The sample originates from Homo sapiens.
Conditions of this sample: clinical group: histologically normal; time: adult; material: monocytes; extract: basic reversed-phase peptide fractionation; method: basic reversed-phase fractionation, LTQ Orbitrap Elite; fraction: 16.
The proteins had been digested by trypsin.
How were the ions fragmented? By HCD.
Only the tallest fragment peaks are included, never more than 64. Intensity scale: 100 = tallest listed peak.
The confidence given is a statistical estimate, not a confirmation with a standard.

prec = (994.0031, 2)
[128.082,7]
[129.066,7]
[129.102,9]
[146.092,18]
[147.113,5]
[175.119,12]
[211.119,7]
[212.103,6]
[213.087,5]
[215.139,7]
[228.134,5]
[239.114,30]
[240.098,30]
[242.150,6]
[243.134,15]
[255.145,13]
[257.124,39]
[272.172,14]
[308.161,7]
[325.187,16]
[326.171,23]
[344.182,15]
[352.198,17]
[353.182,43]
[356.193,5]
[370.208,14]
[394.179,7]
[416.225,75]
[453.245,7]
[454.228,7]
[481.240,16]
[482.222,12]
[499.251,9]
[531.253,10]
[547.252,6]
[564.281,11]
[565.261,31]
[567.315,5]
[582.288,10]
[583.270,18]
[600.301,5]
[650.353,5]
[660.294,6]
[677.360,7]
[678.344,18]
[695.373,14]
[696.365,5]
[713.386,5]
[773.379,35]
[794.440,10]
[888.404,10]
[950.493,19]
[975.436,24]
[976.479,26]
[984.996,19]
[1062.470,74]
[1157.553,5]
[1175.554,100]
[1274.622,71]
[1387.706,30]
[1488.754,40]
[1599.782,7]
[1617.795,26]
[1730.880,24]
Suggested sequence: QQLETLVLSSDLEDGSPR (99%)
Chemical formula: C83H139N23O33
Backbone bonds with an ion: 15 of 17
Source protein: Caspase recruitment domain-containing protein 9 (CARD9, Q9H257)
Protein positions: 416-433
Taxon: Homo sapiens
Precursor neutral mass: 1985.992 Da
Order not shown by the fragments: G15-S16
Assignments: 1175.554 -> y11, 416.225 -> y4, 1062.470 -> y10, 1274.622 -> y12, 353.182 -> b3-NH3, 1488.754 -> y14, 257.124 -> b2, 773.379 -> y7, 1387.706 -> y13, 239.114 -> b2-H2O, 240.098 -> b2-NH3, 1617.795 -> y15, 975.436 -> y9, 1730.880 -> y16, 326.171 -> internal-LET-H2O, 984.996 -> parent-H2O 2+, 583.270 -> b5-NH3, 352.198 -> b3-H2O, 481.240 -> b4-H2O, 243.134 -> internal-LE, 344.182 -> internal-LET, 695.373 -> b6-H2O, 370.208 -> b3, 272.172 -> y2, 255.145 -> y2-NH3, 175.119 -> y1, 482.222 -> b4-NH3, 888.404 -> y8, 582.288 -> b5-H2O, 794.440 -> b7-H2O, 531.253 -> y5, 499.251 -> b4, 215.139 -> internal-TL, 1599.782 -> y15-H2O, 660.294 -> y6, 242.150 -> internal-QL, 1157.553 -> y11-H2O, 713.386 -> b6, 600.301 -> b5